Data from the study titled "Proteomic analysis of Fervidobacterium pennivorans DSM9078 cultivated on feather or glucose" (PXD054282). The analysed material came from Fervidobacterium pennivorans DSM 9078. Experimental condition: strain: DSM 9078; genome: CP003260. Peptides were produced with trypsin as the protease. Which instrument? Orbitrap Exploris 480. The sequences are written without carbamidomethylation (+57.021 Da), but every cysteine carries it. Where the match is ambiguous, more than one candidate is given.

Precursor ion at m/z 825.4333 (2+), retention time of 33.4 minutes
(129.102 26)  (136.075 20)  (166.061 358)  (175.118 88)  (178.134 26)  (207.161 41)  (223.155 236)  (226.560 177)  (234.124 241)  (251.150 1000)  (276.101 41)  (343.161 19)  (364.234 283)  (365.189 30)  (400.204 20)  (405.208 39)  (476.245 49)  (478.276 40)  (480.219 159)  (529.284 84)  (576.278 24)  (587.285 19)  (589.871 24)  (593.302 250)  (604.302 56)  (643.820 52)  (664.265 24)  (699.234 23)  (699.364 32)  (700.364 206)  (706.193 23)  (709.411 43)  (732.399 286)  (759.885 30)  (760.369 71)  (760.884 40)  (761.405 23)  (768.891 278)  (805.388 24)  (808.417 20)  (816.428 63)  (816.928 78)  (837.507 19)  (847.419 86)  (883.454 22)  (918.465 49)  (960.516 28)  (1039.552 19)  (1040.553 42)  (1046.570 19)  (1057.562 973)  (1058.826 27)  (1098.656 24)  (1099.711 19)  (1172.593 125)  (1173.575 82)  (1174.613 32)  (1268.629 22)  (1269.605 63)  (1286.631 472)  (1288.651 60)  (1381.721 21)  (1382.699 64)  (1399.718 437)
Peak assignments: y1 +R at 175.12; y3 +TE at 405.21; y4 +A at 476.25; y5 +Q at 604.30; y6 +K at 732.40; y7 +D at 847.42; y8 +L at 960.52; y9 +P at 1057.56; y9++ at 529.28; y10 +D at 1172.59; y11 +N at 1286.63; y11++ at 643.82; y12 +I at 1399.72; y12++ at 700.36; y13++ +H at 768.89; b2 +IH at 251.15; b3 +I at 364.23; b4 +N at 478.28; b5 +D at 593.30; b8 +PLD at 918.47; b9 +K at 1046.57; b10 +Q at 1174.61; y9-H2O at 1039.55; y11-H2O at 1268.63; y11-NH3 at 1269.61; y12-NH3 at 1382.70; y13-H2O++ at 759.89; y13-NH3++ at 760.37; b5-NH3 at 576.28; a2 at 223.16; precursor-H2O++ at 816.43; IND internal at 343.16; HIND internal at 480.22; precursor-H2O++ isotope at 816.93
Assignment: IHINDPLDKQATER
Confidence: firm, 99%
Could also be: -
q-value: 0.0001 | Precursor neutral mass: 1648.852 Da